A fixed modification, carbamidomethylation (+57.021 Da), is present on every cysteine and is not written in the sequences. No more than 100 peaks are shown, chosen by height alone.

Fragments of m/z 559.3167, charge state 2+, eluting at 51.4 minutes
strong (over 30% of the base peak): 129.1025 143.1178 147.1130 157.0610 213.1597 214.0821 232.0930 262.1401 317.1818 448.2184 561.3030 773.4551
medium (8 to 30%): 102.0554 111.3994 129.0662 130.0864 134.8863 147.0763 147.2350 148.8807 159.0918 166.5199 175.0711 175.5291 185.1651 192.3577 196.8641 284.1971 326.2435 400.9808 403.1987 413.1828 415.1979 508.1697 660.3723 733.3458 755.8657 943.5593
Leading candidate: SSGIIVIWDK
Posterior probability: 99%
Chemical formula: C52H84N12O15; Monoisotopic mass: 1116.6179 Da; Explained intensity: 71%; Bond coverage: 8 of 9; Protein match: Mucin-2 (Muc2, Q80Z19); Species: Mus musculus; Cleavage: one end was not made by the enzyme
Labelled peaks: y1-18 at 129.1025; y1-17 at 130.0864; a2 at 147.0763; y1 at 147.1130; b2-18 at 157.0610; imm(W) at 159.0918; b2 at 175.0711; int. IV-28 at 185.1651; int. IV at 213.1597; b3-18 at 214.0821; b3 at 232.0930; y2 at 262.1401; int. GII at 284.1971; int. IIV at 326.2435; int. IWD at 415.1979; y3 at 448.2184; y4 at 561.3030; y5 at 660.3723; y6 at 773.4551; y8 at 943.5593

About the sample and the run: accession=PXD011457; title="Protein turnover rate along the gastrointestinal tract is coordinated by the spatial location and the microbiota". Species: Mus musculus. Experimental condition: treatment: germ-free. The digestion used trypsin. The method of fragmentation was HCD.